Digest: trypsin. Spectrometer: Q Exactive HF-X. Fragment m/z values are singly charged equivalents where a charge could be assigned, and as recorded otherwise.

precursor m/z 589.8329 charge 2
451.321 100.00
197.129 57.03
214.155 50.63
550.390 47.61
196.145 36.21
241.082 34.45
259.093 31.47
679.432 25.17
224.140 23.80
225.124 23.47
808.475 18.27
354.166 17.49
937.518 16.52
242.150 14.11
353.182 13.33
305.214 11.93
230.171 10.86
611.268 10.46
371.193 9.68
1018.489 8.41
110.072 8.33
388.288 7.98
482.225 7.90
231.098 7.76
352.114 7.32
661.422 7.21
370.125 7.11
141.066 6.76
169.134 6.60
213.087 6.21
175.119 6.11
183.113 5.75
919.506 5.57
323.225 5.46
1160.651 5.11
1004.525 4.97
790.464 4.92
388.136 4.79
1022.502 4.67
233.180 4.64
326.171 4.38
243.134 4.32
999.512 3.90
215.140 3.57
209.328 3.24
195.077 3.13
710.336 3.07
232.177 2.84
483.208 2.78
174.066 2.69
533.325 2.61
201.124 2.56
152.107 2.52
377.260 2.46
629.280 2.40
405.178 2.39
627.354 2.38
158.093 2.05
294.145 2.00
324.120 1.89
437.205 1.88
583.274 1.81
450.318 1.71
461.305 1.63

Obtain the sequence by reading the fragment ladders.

Precursor m/z 589.8329, charge 2+, neutral mass 1177.651 Da.

The y ladder begins at 19.018 (water plus a proton) and is read from the C-terminus:
y1 451.321: +432.303 = K(+304.21)
y2 550.390: +99.069 = V
y3 679.432: +129.042 = E
y4 808.475: +129.043 = E
y5 937.518: +129.043 = E
MH+ - last y ion: 241.14 = a gap that could be L/I + Q

From the N-terminus, the b series, with one proton (1.007) as its origin:
b2 242.150: +241.143 = a gap that could be L/I + Q
b3 371.193: +129.043 = E
b5 629.280: +258.087 = perhaps E + E
Remainder from the last b ion to MH+ minus water: 531.37 = a gap that could be K(+304.21) + V

Result: {241.143}EEEVK(tmtpro), incomplete where a mass is shown.

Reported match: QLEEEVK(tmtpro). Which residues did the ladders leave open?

241.143 Da is QL, whose residues add up to 241.143.
Whole peptide: calculated 1177.652 Da, measured 1177.651.

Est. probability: 99%
Peak labels: 451.32 y1 | 214.16 a2 | 550.39 y2 | 241.08 internal-EE-H2O | 259.09 internal-EE | 679.43 y3 | 224.14 b2-H2O | 225.12 b2-NH3 | 808.48 y4 | 354.17 b3-NH3 | 937.52 y5 | 242.15 b2 | 353.18 b3-H2O | 305.21 whole tag | 611.27 b5-H2O | 371.19 b3 | 482.23 b4-H2O | 231.10 internal-EE-CO | 661.42 y3-H2O | 370.13 internal-EEE-H2O | 919.51 y5-H2O | 790.46 y4-H2O | 388.14 internal-EEE | 243.13 internal-LE | 215.14 internal-LE-CO | 710.34 b6-H2O | 483.21 b4-NH3 | 629.28 b5